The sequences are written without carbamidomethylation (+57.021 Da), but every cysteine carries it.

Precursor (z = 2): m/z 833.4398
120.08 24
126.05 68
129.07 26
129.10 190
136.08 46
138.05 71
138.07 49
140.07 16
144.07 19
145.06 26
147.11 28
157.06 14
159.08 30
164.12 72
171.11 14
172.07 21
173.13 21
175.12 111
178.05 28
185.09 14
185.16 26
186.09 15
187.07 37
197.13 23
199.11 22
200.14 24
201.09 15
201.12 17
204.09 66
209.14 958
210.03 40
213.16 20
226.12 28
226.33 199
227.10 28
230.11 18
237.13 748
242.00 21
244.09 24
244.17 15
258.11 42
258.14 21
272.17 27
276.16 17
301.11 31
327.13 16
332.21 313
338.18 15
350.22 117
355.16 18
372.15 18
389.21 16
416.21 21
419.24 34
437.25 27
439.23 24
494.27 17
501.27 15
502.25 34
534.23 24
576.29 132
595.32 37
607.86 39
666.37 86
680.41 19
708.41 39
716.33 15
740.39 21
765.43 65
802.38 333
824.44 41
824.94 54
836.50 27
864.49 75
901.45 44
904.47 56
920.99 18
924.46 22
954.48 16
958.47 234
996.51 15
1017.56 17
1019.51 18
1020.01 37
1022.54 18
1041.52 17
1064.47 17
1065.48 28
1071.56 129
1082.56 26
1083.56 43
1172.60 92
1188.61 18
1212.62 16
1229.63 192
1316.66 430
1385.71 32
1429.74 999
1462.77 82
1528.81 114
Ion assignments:
175.12,y1 +R
338.18,y2 +Y
439.23,y3 +T
576.29,y4 +H
802.38,y6 +PE
901.45,y7 +V
958.47,y8 +G
1071.56,y9 +L
1172.60,y10 +T
1229.63,y11 +G
1316.66,y12 +S
1429.74,y13 +L
1528.81,y14 +V
237.13,b2 +HV
350.22,b3 +L
437.25,b4 +S
494.27,b5 +G
595.32,b6 +T
708.41,b7 +L
765.43,b8 +G
864.49,b9 +V
332.21,b3-H2O
419.24,b4-H2O
209.14,a2
680.41,a7
836.50,a9
824.44,p-H2O(2+)
145.06,internal-SG
159.08,internal-GT
171.11,internal-LG
173.13,internal-LS-CO
185.16,internal-VL-CO
197.13,internal-VP
199.11,internal-PE-CO
201.12,internal-LS
213.16,internal-VL
227.10,internal-PE
258.14,internal-LSG
136.08,Imm-Y
824.94,p-H2O(2+)+i
Sequence: HVLSGTLGVPEHTYR
Probability: 99%
Mods: none | Formula: C74H116N22O22 | Calculated monoisotopic mass: 1664.8635 Da | Precursor mass error: +1.0 ppm | Cleavages seen: 13 of 14 | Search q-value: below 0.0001 | Protein: Thy-1 membrane glycoprotein (Thy1, P01830) | Location: 61-75 | Residues the ladder does not order: P10-E11

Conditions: The biological source of the sample is Rattus norvegicus. The sample: strain: Brown Norway; material: visual cortex. Cleaved with trypsin. Instrument used: Orbitrap Exploris 480.